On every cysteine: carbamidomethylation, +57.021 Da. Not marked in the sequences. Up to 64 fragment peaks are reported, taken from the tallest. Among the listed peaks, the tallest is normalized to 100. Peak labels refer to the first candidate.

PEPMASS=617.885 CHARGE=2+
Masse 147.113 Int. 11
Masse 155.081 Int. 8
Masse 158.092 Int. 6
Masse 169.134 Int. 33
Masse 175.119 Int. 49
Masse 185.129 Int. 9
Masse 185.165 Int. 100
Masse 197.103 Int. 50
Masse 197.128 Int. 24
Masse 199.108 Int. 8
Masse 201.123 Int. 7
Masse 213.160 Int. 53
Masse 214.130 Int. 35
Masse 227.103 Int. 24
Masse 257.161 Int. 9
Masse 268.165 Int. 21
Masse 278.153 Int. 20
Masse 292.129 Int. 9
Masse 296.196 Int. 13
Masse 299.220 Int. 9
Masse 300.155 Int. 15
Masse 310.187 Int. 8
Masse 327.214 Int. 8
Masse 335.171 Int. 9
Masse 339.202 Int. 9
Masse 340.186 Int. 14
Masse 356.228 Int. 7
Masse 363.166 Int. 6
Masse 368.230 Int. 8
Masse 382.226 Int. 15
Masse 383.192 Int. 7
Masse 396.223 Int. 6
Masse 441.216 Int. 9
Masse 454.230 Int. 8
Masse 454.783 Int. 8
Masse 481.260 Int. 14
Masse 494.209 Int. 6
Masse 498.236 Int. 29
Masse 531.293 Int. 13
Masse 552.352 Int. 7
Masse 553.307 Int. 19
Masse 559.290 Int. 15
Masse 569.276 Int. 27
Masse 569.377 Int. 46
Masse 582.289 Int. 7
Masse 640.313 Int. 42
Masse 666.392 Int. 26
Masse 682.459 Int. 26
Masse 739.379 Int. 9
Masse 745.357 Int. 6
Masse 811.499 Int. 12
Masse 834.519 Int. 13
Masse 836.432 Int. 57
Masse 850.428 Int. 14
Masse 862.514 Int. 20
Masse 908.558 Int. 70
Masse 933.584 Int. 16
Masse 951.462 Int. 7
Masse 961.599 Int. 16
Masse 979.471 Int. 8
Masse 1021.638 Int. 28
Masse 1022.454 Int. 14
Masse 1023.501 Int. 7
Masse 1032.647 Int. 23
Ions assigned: y_1-NH3 = 158.092 | y_1 = 175.119 | b_2-NH3 = 197.103 | b_2 = 214.130 | y_2-NH3 = 257.161 | int PVV = 296.196 | a_3 = 299.220 | b_3-NH3 = 310.187 | b_3 = 327.214 | int LPE = 340.186 | y_3-NH3 = 356.228 | b_7^2 = 382.226 | y_8^2 = 454.783 | y_5-NH3 = 552.352 | b_5 = 553.307 | y_5 = 569.377 | b_6 = 666.392 | y_6 = 682.459 | y_7 = 811.499 | a_8 = 834.519 | b_8 = 862.514 | y_8 = 908.558 | y_9 = 1021.638
Leading candidate: GRLPEIPVVVR - confident
PTMs: none
Formula: C56H99N17O14
Calculated mass: 1233.7557 Da

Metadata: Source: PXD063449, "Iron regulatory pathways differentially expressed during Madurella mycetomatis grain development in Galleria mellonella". Species of origin: Madurella mycetomatis. The sample: strain: MM55; material: mycelia; treatment: iron limitation; time: 7 days; medium: iron-deplete yeast nitrogen base with glucose and glutamine, pH 6.5; extract: SDS lysate, FASP tryptic digest. Proteolysis: trypsin. Spectra were recorded on Q Exactive using HCD fragmentation.